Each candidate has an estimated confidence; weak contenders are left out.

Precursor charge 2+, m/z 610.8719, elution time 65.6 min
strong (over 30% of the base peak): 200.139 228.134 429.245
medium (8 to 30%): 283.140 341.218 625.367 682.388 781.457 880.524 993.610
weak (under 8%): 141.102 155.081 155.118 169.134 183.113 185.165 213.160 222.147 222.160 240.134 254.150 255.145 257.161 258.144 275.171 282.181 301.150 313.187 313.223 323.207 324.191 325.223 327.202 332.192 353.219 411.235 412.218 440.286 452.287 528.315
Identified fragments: y_2 (275.171) | y_3 (332.192) | y_4 (429.245) | y_5 (528.315) | y_6 (625.367) | y_6++ (313.187) | y_7 (682.388) | y_8 (781.457) | y_9 (880.524) | y_10 (993.610) | b_2 (228.134) | b_3 (341.218) | b_4 (440.286) | y_2-H2O (257.161) | y_2-NH3 (258.144) | y_4-H2O (411.235) | y_4-NH3 (412.218) | b_3-H2O (323.207) | b_3-NH3 (324.191) | a_2 (200.139) | a_3 (313.223) | GP internal (155.081) | IV-CO internal (185.165) | IV internal (213.160) | VGP internal (254.150) | PGQ internal (283.140) | VVGP internal (353.219)
Proposed sequence: NIIVVGPVPGQK (0.99)
Calculated mass: 1219.7289 Da | Cleavages seen: 9 of 11 | Stretches of unproven order: N1-I2, Q11-K12

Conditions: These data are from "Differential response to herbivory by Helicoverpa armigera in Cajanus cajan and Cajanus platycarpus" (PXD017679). The sample was obtained from Cajanus cajan. Protein cleavage by trypsin. For these measurements the instrument was Q Exactive HF.